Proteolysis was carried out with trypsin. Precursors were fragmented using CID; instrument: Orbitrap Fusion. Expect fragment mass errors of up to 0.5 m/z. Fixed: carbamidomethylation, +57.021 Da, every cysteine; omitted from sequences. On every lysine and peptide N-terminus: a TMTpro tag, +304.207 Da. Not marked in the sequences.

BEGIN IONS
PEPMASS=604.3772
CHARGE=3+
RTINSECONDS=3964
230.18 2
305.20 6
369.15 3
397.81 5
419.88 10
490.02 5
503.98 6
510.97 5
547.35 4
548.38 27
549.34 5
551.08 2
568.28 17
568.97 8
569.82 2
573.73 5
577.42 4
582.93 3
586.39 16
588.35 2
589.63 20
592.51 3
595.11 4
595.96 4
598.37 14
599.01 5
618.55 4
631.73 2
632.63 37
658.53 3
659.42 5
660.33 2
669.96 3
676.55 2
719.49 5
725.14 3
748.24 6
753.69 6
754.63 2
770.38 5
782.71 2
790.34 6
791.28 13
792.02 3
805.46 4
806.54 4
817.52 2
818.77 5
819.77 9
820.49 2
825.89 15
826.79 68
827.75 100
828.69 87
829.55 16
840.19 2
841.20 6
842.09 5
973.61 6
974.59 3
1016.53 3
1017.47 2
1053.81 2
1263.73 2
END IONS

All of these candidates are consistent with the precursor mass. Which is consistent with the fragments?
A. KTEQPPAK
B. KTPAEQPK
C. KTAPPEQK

B
Tally of matched b and y ions: 4 for A, 10 for B and 5 for C.

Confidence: 98%
What each peak is: [(548.38, "y2"), (676.55, "y3"), (805.46, "y4"), (973.61, "y6"), (419.88, "b2^2"), (503.98, "b4^2"), (568.28, "b5^2"), (1263.73, "b6"), (632.63, "b6^2"), (659.42, "y3-NH3"), (820.49, "b2-H2O"), (598.37, "precursor-H2O^3"), (549.34, "y2 isotope"), (660.33, "y3-NH3 isotope"), (974.59, "y6 isotope")]